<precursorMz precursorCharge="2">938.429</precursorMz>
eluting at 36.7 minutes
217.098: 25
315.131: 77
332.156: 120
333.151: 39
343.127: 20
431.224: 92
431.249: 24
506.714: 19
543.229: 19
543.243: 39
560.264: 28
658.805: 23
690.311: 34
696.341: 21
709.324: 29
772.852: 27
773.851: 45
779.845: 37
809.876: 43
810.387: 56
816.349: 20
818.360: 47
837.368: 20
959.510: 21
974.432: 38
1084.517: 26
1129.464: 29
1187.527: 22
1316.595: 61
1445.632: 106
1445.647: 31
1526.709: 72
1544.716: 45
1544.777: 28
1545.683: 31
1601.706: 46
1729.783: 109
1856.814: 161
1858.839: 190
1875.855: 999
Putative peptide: FGIGMNTDHTLEEVGQQ - very likely, 90%
Mods: none | Chemical formula: C79H122N22O29S | Calculated mass: 1874.8469 Da | Backbone bonds with an ion: 6 of 16 | Protein match: RNA polymerase sigma factor RpoD (rpoD, P52324) | Protein's organism: Caulobacter vibrioides | Precursor neutral mass: 1874.843 Da | Stretches of unproven order: F1-I3, G4-E12
Annotated peaks: y3 = 332.156 | y4 = 431.224 | y5 = 560.264 | y14^2 = 779.845 | b12 = 1316.595 | b12^2 = 658.805 | b13 = 1445.632 | b14 = 1544.716 | b14^2 = 772.852 | b15 = 1601.706 | b16 = 1729.783 | y3-17 = 315.131 | y5-17 = 543.243 | b8-18 = 818.360 | b14-18 = 1526.709 | precursor = 1875.855

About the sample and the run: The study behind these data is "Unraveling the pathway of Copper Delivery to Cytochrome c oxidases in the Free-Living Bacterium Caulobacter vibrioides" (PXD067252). Sample: Caulobacter vibrioides NA1000. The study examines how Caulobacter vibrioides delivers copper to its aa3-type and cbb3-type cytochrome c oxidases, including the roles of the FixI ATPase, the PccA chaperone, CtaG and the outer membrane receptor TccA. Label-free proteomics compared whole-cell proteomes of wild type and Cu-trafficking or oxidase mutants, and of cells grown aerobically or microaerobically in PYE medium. Protease used: trypsin. The experiment used timsTOF Pro as its mass spectrometer.